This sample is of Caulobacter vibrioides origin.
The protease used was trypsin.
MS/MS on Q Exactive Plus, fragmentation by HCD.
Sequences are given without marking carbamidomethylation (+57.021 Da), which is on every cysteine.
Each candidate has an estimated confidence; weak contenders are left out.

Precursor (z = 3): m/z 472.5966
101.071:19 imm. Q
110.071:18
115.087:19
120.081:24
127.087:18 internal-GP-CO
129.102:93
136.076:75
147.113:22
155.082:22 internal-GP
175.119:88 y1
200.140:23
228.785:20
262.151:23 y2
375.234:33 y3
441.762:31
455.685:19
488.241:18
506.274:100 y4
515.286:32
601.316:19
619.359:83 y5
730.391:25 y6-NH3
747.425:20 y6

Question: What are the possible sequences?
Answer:
#1 RETKGPQIMLSR (prob. 99%)

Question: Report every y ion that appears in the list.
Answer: y1, y2, y3, y4, y5 and y6.